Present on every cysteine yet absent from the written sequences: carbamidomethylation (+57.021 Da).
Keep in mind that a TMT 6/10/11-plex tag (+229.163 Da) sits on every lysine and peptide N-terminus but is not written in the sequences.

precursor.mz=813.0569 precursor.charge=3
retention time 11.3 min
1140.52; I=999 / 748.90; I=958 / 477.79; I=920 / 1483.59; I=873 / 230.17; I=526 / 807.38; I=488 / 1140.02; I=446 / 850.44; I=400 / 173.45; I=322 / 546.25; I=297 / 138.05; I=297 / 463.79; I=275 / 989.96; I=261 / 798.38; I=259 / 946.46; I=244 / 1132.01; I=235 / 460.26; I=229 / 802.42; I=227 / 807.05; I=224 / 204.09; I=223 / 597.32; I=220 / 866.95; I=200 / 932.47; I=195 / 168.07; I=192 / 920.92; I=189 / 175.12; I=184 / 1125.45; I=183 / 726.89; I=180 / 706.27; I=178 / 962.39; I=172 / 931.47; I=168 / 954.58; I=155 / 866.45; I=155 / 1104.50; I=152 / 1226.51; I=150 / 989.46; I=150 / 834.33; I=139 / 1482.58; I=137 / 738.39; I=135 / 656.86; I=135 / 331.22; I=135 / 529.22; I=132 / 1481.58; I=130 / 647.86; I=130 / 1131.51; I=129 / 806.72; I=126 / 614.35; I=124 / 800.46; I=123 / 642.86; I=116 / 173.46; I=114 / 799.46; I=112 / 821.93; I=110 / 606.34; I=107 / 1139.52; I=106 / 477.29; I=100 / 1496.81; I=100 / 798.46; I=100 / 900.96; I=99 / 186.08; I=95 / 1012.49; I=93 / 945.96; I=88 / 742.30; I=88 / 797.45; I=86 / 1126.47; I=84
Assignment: TEHKPCTYQQCPCNR
Probability: 0.99
Formula: C95[13C]8H163N29[15N]2O31S3
Monoisotopic mass: 2436.1502 Da
Explained intensity: 49%
Backbone bonds with an ion: 11 of 14
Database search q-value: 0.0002
Protein match: Protein MENT (MENT, Q9BUN1)
Location: 243-257
Protein's organism: Homo sapiens
Residues whose order the peaks leave open: P5-C6, P12-N14
Peak identities:
1140.52; I=999 <?> / 748.90; I=958 <?> / 477.79; I=920 <b4 2+> / 1483.59; I=873 <y11> / 230.17; I=526 <intact tag> / 807.38; I=488 <p-NH3 3+> / 1140.02; I=446 <?> / 850.44; I=400 <?> / 173.45; I=322 <?> / 546.25; I=297 <y4> / 138.05; I=297 <?> / 463.79; I=275 <?> / 989.96; I=261 <y13 2+ isotope> / 798.38; I=259 <?> / 946.46; I=244 <b11 2+> / 1132.01; I=235 <?> / 460.26; I=229 <b2> / 802.42; I=227 <b9 2+> / 807.05; I=224 <p-H2O 3+> / 204.09; I=223 <?> / 597.32; I=220 <b3> / 866.95; I=200 <b10 2+ isotope> / 932.47; I=195 <?> / 168.07; I=192 <?> / 920.92; I=189 <y12 2+> / 175.12; I=184 <y1> / 1125.45; I=183 <y8> / 726.89; I=180 <?> / 706.27; I=178 <y5> / 962.39; I=172 <y7> / 931.47; I=168 <?> / 954.58; I=155 <b4> / 866.45; I=155 <b10 2+> / 1104.50; I=152 <?> / 1226.51; I=150 <y9> / 989.46; I=150 <y13 2+> / 834.33; I=139 <y6> / 1482.58; I=137 <?> / 738.39; I=135 <b8 2+> / 656.86; I=135 <b7 2+> / 331.22; I=135 <b1> / 529.22; I=132 <y4-NH3> / 1481.58; I=130 <?> / 647.86; I=130 <b7-H2O 2+> / 1131.51; I=129 <?> / 806.72; I=126 <?> / 614.35; I=124 <?> / 800.46; I=123 <?> / 642.86; I=116 <?> / 173.46; I=114 <?> / 799.46; I=112 <?> / 821.93; I=110 <?> / 606.34; I=107 <b6 2+> / 1139.52; I=106 <?> / 477.29; I=100 <?> / 1496.81; I=100 <?> / 798.46; I=100 <?> / 900.96; I=99 <?> / 186.08; I=95 <?> / 1012.49; I=93 <?> / 945.96; I=88 <?> / 742.30; I=88 <y11 2+> / 797.45; I=86 <?> / 1126.47; I=84 <?>

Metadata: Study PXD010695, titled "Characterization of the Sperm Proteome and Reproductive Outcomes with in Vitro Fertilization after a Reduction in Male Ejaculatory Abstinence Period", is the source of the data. Sample origin: Homo sapiens. Recorded for this sample: material: sperm from semen; clinical group: normal. Digestion of the proteins employed trypsin. Spectra were recorded on Orbitrap Fusion using HCD fragmentation.